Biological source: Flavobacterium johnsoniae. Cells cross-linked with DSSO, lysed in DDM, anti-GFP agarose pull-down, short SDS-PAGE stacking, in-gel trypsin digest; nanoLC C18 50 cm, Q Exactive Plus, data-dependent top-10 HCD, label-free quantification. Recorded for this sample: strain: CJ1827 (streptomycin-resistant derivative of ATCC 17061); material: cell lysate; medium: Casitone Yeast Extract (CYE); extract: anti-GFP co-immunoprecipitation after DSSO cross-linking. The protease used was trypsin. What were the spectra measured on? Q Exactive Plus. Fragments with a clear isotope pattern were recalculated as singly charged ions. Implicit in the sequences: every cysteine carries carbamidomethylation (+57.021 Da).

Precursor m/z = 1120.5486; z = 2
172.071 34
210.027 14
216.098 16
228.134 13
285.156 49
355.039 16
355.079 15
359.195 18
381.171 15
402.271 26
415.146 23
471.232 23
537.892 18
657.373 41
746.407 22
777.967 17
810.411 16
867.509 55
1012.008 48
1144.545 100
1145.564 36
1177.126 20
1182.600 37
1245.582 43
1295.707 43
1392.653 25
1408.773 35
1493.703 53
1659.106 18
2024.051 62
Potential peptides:
#1 NGIWYLTFTPDADASAN(+0.98)GVVK 0.85
Chemical formula: C102H150N24O33
Calculated monoisotopic mass: 2239.0797 Da
Precursor error: +1.3 ppm
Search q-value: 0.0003
Identified fragments:
172.071 34 b2
210.027 14 ?
216.098 16 ?
228.134 13 ?
285.156 49 b3
355.039 16 ?
355.079 15 ?
359.195 18 ?
381.171 15 ?
402.271 26 y4
415.146 23 ?
471.232 23 b4
537.892 18 ?
657.373 41 ?
746.407 22 y8
777.967 17 ?
810.411 16 ?
867.509 55 ?
1012.008 48 ?
1144.545 100 y12
1145.564 36 ?
1177.126 20 ?
1182.600 37 ?
1245.582 43 y13
1295.707 43 ?
1392.653 25 y14
1408.773 35 ?
1493.703 53 y15
1659.106 18 ?
2024.051 62 ?